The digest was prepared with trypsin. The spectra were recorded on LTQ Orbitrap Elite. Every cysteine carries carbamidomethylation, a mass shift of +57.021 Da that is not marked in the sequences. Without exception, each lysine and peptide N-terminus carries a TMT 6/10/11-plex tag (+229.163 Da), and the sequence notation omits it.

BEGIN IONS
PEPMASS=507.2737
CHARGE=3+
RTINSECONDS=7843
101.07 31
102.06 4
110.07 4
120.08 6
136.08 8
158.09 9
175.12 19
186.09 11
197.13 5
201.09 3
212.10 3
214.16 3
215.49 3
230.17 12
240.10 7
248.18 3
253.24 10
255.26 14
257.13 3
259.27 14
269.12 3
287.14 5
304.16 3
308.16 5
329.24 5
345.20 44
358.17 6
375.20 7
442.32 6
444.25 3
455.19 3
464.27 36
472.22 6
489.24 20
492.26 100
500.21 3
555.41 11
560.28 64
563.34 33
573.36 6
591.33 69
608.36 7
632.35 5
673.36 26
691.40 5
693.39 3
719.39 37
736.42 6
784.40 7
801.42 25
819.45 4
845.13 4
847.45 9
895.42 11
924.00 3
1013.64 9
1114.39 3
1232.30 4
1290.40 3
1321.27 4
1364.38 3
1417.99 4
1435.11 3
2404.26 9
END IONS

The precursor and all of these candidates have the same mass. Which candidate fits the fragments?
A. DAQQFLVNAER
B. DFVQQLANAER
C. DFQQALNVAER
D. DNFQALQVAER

B, which is DFVQQLANAER. Matched fragment ions of the b and y series: 5 for A, 12 for B, 5 for C and 4 for D.

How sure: 99%
Assignments:
175.12  y1+
304.16  y2+
375.20  y3+
489.24  y4+
560.28  y5+
673.36  y6+
801.42  y7+
345.20  b1+
492.26  b2+
591.33  b3+
719.39  b4+
847.45  b5+
158.09  y1-NH3+
287.14  y2-NH3+
358.17  y3-NH3+
472.22  y4-NH3+
784.40  y7-NH3+
464.27  a2+
563.34  a3+
691.40  a4+
819.45  a5+
186.09  internal-AN
201.09  internal-AE
257.13  internal-QQ
101.07  imm Q
102.06  imm E
120.08  imm F
230.17  whole tag